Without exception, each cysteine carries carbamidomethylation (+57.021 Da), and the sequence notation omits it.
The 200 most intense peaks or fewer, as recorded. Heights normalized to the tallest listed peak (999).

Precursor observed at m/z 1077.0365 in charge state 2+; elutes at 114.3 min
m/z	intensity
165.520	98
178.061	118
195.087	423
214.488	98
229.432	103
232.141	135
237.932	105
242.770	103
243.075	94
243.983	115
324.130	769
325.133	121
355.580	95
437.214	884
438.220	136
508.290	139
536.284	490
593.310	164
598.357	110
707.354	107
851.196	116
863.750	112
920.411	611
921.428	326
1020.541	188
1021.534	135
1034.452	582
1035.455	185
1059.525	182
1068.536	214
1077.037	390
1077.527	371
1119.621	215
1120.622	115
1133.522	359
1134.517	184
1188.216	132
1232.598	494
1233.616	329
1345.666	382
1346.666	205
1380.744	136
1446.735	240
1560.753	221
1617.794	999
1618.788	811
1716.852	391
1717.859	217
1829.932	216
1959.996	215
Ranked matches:
1) GHELVGNTIVVNPGEFEEGR - 0.99
Mods: none; Error: +1.6 ppm; Explained intensity: 77%; Backbone bonds with an ion: 12 of 19; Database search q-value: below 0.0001; Taxon: Aquifex aeolicus; Neutral mass: 2152.058 Da; Stretches of unproven order: G1-H2, P13-E18, G19-R20
Peak annotations:
232.141 → y2
920.411 → y8
1034.452 → y9
1133.522 → y10
1232.598 → y11
1345.666 → y12
1446.735 → y13
1560.753 → y14
1617.794 → y15
1716.852 → y16
1829.932 → y17
195.087 → b2
324.130 → b3
437.214 → b4
536.284 → b5
593.310 → b6
707.354 → b7
1020.541 → b10
1119.621 → b11
508.290 → a5
1068.536 → prec-NH3^2+
1077.037 → prec^2+
325.133 → b3 iso1
438.220 → b4 iso1
1035.455 → y9 iso1
1120.622 → b11 iso1
1134.517 → y10 iso1
1346.666 → y12 iso1
1618.788 → y15 iso1
1717.859 → y16 iso1

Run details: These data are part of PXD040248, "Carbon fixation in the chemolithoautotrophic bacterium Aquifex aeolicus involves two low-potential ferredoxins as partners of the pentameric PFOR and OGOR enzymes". Sample source (organism): Aquifex aeolicus. Sample details: strain: VF5; material: cells; medium: SME mineral medium with thiosulfate under H2/CO2; time: late exponential phase; extract: total protein extract (5% SDS), S-Trap digestion. The protease used was trypsin. Precursors were fragmented using HCD; instrument: Q Exactive.